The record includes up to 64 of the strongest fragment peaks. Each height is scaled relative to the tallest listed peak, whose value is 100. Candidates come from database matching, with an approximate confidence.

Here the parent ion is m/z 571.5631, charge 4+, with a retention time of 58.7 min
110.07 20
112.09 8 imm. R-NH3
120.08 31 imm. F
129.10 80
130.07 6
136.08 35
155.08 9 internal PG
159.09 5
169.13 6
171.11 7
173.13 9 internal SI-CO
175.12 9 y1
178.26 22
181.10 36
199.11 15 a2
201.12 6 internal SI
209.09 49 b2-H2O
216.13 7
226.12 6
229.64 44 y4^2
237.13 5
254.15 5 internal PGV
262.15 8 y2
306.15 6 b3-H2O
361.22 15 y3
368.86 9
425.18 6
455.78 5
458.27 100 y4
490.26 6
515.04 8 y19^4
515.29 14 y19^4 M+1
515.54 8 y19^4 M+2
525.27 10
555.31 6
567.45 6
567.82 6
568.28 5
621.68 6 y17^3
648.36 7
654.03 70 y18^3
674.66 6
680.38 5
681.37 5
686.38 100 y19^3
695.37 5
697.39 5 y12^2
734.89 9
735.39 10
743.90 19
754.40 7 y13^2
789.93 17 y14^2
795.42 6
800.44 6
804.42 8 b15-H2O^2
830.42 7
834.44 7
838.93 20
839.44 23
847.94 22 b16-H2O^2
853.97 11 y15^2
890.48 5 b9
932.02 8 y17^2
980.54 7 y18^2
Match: EPPPGVKANMLRTFSSIPVSR [0.99]
Modified residues: none; Calculated mass: 2282.2205 Da; Intensity explained: 59%; Bonds covered: 11 of 20; Protein: Cytoplasmic dynein 1 heavy chain 1 (DYNC1H1, Q14204); Species: Homo sapiens; Residues whose order the peaks leave open: E1-P2, G5-V6, M10-I17

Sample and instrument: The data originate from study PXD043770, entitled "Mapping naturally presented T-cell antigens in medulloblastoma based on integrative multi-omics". Sample: Homo sapiens. Recorded for this sample: material: brain tumor tissue; clinical group: medulloblastoma; extract: HLA class II immunoprecipitation (Tü39 and L243). The peptides were measured without protease digestion. Which instrument and fragmentation? Orbitrap Fusion Lumos and HCD.